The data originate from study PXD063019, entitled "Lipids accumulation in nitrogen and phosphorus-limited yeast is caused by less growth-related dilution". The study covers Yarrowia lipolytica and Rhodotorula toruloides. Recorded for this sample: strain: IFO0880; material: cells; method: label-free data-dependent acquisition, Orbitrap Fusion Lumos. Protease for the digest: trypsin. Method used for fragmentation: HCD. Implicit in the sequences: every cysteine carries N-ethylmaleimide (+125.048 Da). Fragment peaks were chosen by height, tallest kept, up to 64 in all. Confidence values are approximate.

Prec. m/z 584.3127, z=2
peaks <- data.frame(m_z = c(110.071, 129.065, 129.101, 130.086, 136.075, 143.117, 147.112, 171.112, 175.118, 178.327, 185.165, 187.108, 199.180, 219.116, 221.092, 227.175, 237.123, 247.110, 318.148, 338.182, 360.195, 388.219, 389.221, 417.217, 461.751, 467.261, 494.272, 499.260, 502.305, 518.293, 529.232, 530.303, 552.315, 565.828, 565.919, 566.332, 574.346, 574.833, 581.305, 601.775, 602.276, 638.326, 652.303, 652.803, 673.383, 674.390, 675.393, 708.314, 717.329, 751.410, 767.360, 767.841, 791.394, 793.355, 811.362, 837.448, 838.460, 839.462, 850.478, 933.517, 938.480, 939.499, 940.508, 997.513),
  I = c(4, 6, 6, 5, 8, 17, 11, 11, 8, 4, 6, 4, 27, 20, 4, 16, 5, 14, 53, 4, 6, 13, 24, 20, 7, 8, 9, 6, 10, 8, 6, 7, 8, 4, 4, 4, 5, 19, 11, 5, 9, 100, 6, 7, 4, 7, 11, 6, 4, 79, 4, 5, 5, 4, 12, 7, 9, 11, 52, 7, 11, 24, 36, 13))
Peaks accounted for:
y1	175.118
y2	338.182
y4	494.272
y5	581.305
y6	638.326
y7	751.410
y8	850.478
y9	997.513
y9^2+	499.260
b2	171.112
b3	318.148
b4	417.217
b5	530.303
y9-CH4SO	933.517
y9-CH4SO^2+	467.261
a2	143.117
a4	389.221
a5	502.305
p-CH4SO^2+	552.315
int M(ox)V-CO	219.116
int M(ox)V	247.110
int IM(ox)V	360.195
immonium Y	136.075
Best match: GIM(ox)VLGSGVYR (high)
Mods: oxidation on M3 | Formula: C51H86N14O15S | Calculated mass: 1166.6118 Da | Mass error: -0.8 ppm | Cleavages seen: 8 of 10 | Measured neutral mass: 1166.611 Da | Residues the ladder does not order: G1-I2, G8-V9